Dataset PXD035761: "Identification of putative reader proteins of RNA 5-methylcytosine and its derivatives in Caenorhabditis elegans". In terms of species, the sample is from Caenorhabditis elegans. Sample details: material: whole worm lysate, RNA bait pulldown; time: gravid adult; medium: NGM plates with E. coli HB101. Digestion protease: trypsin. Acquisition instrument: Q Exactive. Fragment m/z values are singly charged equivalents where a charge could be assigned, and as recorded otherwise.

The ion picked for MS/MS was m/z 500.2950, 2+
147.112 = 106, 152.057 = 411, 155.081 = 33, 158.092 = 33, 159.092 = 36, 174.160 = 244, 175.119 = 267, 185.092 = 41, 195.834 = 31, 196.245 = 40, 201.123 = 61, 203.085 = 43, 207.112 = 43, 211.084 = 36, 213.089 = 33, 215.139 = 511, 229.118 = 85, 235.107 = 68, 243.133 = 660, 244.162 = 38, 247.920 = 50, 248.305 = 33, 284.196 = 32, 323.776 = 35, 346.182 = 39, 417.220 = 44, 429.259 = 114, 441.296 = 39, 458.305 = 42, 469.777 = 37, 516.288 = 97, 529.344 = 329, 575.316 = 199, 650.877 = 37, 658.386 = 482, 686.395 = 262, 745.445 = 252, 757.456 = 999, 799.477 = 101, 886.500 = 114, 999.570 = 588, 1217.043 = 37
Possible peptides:
1) LEVEAAIVR | near certain
PTMs: none; Elemental formula: C44H78N12O14; Theoretical neutral mass: 998.5760 Da; Backbone bonds with an ion: 6 of 8; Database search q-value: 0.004; Protein: Cullin-3 (cul-3, Q17391); Protein positions: 710-718; Protein's organism: Caenorhabditis elegans; Residues the ladder does not order: A6-V8
Peak labels: 158.092 is y1-NH3+, 175.119 is y1+, 201.123 is int(EV-CO), 215.139 is a2+, 229.118 is int(EV), 243.133 is b2+, 284.196 is int(AIV), 458.305 is y4+, 529.344 is y5+, 658.386 is y6+, 757.456 is y7+, 886.500 is y8+